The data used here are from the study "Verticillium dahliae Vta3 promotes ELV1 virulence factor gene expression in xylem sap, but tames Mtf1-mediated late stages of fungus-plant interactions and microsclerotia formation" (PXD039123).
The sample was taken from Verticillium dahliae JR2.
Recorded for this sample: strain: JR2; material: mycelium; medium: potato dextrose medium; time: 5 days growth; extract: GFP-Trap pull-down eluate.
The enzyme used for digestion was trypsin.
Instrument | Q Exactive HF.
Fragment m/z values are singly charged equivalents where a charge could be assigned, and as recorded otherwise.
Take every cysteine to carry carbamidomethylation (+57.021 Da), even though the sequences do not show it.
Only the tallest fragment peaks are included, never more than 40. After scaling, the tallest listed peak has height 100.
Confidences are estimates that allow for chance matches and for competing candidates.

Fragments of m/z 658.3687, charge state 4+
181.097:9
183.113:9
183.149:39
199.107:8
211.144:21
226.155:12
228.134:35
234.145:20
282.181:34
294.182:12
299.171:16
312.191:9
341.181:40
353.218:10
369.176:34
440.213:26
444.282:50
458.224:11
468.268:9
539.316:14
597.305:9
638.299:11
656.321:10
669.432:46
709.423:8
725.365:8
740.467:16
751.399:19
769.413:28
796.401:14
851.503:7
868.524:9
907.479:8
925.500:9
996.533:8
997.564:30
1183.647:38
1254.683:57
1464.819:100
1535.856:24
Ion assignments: 234.145 (y2), 444.282 (y4), 669.432 (y6), 740.467 (y7), 868.524 (y8), 997.564 (y9), 1183.647 (y10), 1254.683 (y11), 1464.819 (y13), 1535.856 (y14), 458.224 (b5), 656.321 (b7), 769.413 (b8), 925.500 (b10), 996.533 (b11), 851.503 (y8-NH3), 369.176 (b4-H2O), 440.213 (b5-H2O), 751.399 (b8-H2O), 181.097 (internal-PT-H2O), 183.149 (internal-PI-CO), 199.107 (internal-PT), 211.144 (internal-PI), 226.155 (internal-PK), 228.134 (internal-GVA), 282.181 (internal-API), 294.182 (internal-PTL-H2O), 299.171 (internal-GAVA), 312.191 (internal-PTL), 353.218 (internal-APIA), 539.316 (internal-PTLVGA), 597.305 (internal-PIAWE), 725.365 (internal-PIAWEQ)
Call: ETGVAPTLVGAVAPIAWEQAPKPISK, 99%
Molecular formula: C121H196N30O35
Explained intensity: 89%
Cleavages seen: 15 of 25
Source protein: Aldo-keto reductase ausK (BJF96_g7746, A0A2J8ES32)
Species: Verticillium dahliae